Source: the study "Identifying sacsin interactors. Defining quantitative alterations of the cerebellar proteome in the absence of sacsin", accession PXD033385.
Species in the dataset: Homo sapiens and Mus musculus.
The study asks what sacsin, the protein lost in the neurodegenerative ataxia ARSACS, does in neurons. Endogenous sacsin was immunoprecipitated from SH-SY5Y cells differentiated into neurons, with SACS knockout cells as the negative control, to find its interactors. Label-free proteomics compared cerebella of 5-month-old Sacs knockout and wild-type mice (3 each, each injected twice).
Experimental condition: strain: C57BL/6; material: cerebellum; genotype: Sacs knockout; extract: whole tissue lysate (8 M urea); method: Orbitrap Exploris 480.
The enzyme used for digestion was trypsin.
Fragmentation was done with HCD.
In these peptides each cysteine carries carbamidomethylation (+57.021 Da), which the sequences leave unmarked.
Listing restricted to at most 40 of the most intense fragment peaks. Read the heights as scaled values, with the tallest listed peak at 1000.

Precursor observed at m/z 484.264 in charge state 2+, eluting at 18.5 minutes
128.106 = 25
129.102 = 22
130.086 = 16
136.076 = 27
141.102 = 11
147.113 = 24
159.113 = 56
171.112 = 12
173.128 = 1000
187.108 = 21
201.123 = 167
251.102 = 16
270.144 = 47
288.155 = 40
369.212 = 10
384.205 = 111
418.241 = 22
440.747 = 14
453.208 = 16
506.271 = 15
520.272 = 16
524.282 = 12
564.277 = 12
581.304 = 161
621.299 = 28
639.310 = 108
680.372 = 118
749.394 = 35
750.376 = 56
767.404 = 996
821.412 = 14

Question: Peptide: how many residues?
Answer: 8 residues long.

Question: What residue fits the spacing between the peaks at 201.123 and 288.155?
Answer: Observed 87.032, residue mass 87.032, matched to serine (S).

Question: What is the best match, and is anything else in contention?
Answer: SISVYRDK, probability 99%

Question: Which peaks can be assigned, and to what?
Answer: 147.113 [y_1], 418.241 [y_3], 581.304 [y_4], 680.372 [y_5], 767.404 [y_6], 384.205 [y_6++], 440.747 [y_7++], 201.123 [b_2], 288.155 [b_3], 821.412 [b_7], 129.102 [y_1-H2O], 130.086 [y_1-NH3], 564.277 [y_4-NH3], 749.394 [y_6-H2O], 750.376 [y_6-NH3], 270.144 [b_3-H2O], 369.212 [b_4-H2O], 173.128 [a_2], 159.113 [int(SV-CO)], 187.108 [int(SV)], 506.271 [int(SVYR)], 136.076 [imm. Y]

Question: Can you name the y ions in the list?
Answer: y1, y3, y4, y5, y6 and y7.

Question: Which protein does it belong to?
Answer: Thy-1 membrane glycoprotein (Thy1, P01831, Mus musculus), residues 120 to 127.

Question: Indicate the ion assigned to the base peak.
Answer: m/z 173.128, ion a_2, the first 2 residues (SI), charge 1+, minus CO.